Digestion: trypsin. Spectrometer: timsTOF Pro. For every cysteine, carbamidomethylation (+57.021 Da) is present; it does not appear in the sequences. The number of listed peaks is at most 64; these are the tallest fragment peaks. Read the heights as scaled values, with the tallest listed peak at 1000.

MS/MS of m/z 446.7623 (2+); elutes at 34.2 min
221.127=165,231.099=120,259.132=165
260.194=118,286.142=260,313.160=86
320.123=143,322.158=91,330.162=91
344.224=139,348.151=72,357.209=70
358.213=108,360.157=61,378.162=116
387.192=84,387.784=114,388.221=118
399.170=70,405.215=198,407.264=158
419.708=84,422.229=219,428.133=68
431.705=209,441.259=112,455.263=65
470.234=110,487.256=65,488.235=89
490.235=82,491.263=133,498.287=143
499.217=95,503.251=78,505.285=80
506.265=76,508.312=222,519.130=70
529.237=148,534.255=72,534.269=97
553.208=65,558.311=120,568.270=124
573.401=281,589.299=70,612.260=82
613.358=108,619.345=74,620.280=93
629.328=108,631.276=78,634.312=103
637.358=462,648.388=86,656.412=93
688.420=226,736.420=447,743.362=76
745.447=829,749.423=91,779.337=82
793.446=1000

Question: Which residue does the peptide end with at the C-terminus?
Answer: Lysine [K].

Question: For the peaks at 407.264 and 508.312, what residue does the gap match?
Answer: Between the peaks lies a gap of 101.048, matching threonine (T), for which the residue mass is 101.048.

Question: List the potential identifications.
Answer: VGVETFLK
Confidence: 99%
Other contenders: -

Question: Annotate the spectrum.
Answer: y2 260.19; y3 407.26; y4 508.31; y5 637.36; y6 736.42; y7 793.45; y5-H2O 619.35; y7-H2O^2+ 388.22; int(VET) 330.16; int(ETF-H2O) 360.16; int(ETF) 378.16